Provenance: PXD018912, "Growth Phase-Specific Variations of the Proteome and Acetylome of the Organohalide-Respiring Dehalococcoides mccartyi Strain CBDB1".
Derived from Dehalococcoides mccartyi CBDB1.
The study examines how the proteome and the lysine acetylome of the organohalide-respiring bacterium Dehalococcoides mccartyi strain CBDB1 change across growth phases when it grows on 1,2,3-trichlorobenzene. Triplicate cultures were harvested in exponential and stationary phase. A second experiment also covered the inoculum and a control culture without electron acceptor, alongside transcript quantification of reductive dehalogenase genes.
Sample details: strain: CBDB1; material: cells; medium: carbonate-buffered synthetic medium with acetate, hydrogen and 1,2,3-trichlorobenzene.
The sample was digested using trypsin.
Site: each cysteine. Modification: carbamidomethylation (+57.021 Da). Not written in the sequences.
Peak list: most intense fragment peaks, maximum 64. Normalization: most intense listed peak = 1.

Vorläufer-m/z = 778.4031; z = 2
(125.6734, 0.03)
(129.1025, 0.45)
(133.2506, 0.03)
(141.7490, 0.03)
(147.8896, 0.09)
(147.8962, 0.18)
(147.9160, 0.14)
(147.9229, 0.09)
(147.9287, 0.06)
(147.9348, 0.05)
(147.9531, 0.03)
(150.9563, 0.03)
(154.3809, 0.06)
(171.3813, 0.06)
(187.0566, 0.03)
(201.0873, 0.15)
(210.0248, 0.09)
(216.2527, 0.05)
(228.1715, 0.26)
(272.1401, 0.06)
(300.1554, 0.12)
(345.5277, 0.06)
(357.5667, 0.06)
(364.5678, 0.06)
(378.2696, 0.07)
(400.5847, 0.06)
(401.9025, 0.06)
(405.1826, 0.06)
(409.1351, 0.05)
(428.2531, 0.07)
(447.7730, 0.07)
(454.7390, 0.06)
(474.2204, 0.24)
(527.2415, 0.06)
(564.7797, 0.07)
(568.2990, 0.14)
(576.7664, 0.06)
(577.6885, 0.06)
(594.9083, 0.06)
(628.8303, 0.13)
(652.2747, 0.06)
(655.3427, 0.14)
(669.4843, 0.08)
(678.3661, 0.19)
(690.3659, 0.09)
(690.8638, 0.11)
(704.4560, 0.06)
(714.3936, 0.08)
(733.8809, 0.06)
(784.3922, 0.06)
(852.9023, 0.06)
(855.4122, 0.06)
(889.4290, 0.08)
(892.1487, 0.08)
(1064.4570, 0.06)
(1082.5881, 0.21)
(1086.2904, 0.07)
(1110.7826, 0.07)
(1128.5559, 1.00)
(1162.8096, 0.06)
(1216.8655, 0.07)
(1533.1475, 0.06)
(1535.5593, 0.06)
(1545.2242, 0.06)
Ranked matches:
1. AEVKPAAEASKPAESA, 0.90
Mods: none | Formula: C66H110N18O25 | Error: +1.7 ppm | Matched intensity: 39% | Backbone bonds with an ion: 7 of 15 | Protein: Small ribosomal subunit protein bS18 (rpsR, Q3ZY14) | Location: 132-147 | Precursor neutral mass: 1554.792 Da
Explained peaks: y5+ (474.2204), y9+ (889.4290), y12+ (1128.5559), y12++ (564.7797), y13++ (628.8303), y14++ (678.3661), b2+ (201.0873), b3+ (300.1554), b4+ (428.2531), b11+ (1082.5881), b14++ (690.3659), b15++ (733.8809), b14++ isotope (690.8638)